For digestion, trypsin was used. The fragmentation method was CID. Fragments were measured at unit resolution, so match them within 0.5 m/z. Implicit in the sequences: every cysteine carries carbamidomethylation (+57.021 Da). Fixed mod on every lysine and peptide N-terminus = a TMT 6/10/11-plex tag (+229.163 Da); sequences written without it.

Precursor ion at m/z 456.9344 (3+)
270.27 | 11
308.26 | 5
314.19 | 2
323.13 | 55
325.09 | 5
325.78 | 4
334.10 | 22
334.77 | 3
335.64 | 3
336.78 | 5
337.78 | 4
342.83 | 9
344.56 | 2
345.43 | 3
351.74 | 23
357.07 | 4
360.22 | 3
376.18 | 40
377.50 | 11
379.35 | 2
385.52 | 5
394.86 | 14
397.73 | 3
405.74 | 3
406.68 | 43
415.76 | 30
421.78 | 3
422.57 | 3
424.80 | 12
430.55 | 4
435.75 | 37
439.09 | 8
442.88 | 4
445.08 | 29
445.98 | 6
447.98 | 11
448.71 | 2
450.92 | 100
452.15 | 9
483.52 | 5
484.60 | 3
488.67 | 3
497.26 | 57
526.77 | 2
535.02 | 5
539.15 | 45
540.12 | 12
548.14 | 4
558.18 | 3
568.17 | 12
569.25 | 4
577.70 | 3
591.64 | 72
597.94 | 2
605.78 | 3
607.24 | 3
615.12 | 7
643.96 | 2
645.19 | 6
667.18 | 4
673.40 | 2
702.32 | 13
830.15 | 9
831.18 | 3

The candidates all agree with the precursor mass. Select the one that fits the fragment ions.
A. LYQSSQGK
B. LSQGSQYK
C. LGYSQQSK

Option B. b and y ions with a match: 3 for A, 13 for B and 4 for C.

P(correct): 99%
Explained peaks: y2^2+ (270.27), y3^2+ (334.10), b5-H2O^2+ or b1 (342.83), b5^2+ (351.74), y1 (376.18), y4^2+ (377.50), y5^2+ or b6-H2O^2+ (406.68), b6^2+ (415.76), prec-H2O^3+ (450.92), b7^2+ (497.26), y2 (539.15), b3 (558.18), b4 (615.12), y3 (667.18), b5 (702.32), b6 (830.15), b6 M+1 (831.18)